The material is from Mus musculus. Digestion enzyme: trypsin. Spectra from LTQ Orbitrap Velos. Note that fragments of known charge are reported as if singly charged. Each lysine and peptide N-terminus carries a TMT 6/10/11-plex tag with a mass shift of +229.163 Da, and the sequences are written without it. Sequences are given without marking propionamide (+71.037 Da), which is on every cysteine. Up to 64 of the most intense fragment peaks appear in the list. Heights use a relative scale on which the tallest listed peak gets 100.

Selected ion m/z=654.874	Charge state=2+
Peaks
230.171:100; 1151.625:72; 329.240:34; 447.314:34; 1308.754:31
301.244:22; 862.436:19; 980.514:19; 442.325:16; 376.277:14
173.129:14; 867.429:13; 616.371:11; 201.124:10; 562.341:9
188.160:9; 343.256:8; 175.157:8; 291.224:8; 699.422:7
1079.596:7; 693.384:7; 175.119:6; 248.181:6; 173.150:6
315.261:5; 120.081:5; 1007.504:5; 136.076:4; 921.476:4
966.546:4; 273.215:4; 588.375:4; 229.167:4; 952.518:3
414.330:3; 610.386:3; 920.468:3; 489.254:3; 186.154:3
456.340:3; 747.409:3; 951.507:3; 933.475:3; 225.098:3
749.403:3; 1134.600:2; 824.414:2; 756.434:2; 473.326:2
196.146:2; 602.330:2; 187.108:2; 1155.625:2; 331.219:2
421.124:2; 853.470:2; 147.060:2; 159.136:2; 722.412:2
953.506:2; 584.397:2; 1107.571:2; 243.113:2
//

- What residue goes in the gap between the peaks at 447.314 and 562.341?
  Subtraction gives 115.027, which matches the residue mass of aspartate (D) (115.027).

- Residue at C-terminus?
  Lysine (K)

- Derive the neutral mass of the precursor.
  1307.733 Da; that is (m/z − 1.00728) times 2.

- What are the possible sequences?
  {"VLCMDAK": 0.99}

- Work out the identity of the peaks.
  376.277  y_1 +K
447.314  y_2 +A
562.341  y_3 +D
693.384  y_4 +M
867.429  y_5 +C
980.514  y_6 +L
329.240  b_1 +V
442.325  b_2 +L
616.371  b_3 +C
747.409  b_4 +M
862.436  b_5 +D
933.475  b_6 +A
301.244  a_1
414.330  a_2
588.375  a_3
1308.754  precursor
421.124  CMD internal
230.171  intact tag